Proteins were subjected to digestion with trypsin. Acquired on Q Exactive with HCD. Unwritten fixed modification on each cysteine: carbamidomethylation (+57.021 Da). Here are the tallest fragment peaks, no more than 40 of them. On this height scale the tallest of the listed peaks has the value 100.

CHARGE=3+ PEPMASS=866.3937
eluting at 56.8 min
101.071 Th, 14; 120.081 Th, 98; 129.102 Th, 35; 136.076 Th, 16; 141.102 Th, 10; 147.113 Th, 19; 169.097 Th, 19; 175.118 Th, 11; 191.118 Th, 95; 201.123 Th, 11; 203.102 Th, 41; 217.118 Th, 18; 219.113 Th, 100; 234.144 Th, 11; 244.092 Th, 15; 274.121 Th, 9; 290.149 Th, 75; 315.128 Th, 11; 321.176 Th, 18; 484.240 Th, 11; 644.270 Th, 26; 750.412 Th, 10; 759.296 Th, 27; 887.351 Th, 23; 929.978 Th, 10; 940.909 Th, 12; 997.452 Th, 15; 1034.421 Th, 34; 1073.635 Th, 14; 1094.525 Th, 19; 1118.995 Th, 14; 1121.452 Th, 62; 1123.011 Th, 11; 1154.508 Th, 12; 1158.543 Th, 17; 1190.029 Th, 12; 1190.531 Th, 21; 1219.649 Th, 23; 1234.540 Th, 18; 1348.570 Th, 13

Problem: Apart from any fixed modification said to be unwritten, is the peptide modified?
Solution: Yes. Modification(s): oxidation on M11.

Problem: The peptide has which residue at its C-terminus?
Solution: Lysine (K).

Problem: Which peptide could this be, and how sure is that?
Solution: AFAAGADIKEM(ox)QNLSFQDCYSSK (very high)

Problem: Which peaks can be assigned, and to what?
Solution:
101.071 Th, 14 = imm(Q); 120.081 Th, 98 = imm(F); 129.102 Th, 35 = y_1-H2O; 136.076 Th, 16 = imm(Y); 141.102 Th, 10 = ?; 147.113 Th, 19 = y_1; 169.097 Th, 19 = ?; 175.118 Th, 11 = ?; 191.118 Th, 95 = a_2; 201.123 Th, 11 = int LS; 203.102 Th, 41 = ?; 217.118 Th, 18 = y_2-NH3; 219.113 Th, 100 = b_2; 234.144 Th, 11 = y_2; 244.092 Th, 15 = int QD; 274.121 Th, 9 = ?; 290.149 Th, 75 = b_3; 315.128 Th, 11 = int AGAD; 321.176 Th, 18 = y_3; 484.240 Th, 11 = y_4; 644.270 Th, 26 = y_5; 750.412 Th, 10 = ?; 759.296 Th, 27 = y_6; 887.351 Th, 23 = y_7; 929.978 Th, 10 = ?; 940.909 Th, 12 = y_15++; 997.452 Th, 15 = y_16++; 1034.421 Th, 34 = y_8; 1073.635 Th, 14 = ?; 1094.525 Th, 19 = ?; 1118.995 Th, 14 = y_19++; 1121.452 Th, 62 = y_9; 1123.011 Th, 11 = ?; 1154.508 Th, 12 = y_20++; 1158.543 Th, 17 = ?; 1190.029 Th, 12 = y_21++; 1190.531 Th, 21 = y_21++ 13C; 1219.649 Th, 23 = ?; 1234.540 Th, 18 = y_10; 1348.570 Th, 13 = y_11

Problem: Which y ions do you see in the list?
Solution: y1, y2, y3, y4, y5, y6, y7, y8, y9, y10, y11, y15, y16, y19, y20 and y21.

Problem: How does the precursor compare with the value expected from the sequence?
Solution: We calculate m/z 866.3931, so the error is +0.7 ppm.

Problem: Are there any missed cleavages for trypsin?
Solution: After K9; 1 in total.

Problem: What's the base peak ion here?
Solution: m/z: 219.113 | Ion: b_2 | Description: the first 2 residues (AF), charge 1+